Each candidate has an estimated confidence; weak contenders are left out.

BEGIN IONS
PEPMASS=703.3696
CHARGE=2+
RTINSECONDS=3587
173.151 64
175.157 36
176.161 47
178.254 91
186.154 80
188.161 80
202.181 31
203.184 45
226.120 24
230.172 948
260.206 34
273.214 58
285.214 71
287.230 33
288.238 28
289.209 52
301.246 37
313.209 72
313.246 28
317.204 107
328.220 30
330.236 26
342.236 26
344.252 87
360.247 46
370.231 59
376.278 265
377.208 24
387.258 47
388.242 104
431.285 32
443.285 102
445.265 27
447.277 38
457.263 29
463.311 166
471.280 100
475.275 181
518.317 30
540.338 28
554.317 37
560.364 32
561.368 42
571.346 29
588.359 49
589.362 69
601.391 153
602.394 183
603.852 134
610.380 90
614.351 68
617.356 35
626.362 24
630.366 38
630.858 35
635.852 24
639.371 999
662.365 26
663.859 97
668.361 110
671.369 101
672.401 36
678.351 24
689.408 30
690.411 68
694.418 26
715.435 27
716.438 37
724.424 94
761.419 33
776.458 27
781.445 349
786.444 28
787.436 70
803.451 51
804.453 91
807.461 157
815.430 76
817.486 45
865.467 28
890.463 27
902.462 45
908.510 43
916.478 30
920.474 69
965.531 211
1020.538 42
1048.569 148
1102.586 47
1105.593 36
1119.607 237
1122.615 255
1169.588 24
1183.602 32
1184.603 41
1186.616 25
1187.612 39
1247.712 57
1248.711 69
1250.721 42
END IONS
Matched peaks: 376.278 y1 | 463.311 y2 | 610.380 y3 | 724.424 y4 | 377.208 b1 | 807.461 y5-CH4SO | 908.510 y6-CH4SO | 965.531 y7-CH4SO | 370.231 b2-CH4SO | 471.280 b3-CH4SO | 671.369 p-CH4SO^2 | 230.172 whole tag
Rank 1: (+229.16)-M(+15.99)GTM(+15.99)NFSK(+229.16) (0.90)
Calculated mass: 1404.7147 Da
Error: +7.1 ppm
Intensity explained: 26%
Backbone bonds with an ion: 5 of 7
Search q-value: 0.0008
Another precursor seems to contribute: (+229.16)-SASITNPQK(+229.16) (2+, m/z 702.42): 388.242 b2 | 475.275 b3 | 588.359 b4 | 601.391 y3 | 689.408 b5 | 715.435 y4 | 803.451 b6

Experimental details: This one is from Desulfitobacterium hafniense DCB-2. The sample: strain: DCB-2; material: cells; extract: OFF-Gel peptide fraction; fraction: 12. enzyme=trypsin. Fragmentation was carried out by HCD, with Orbitrap Fusion Lumos as the instrument.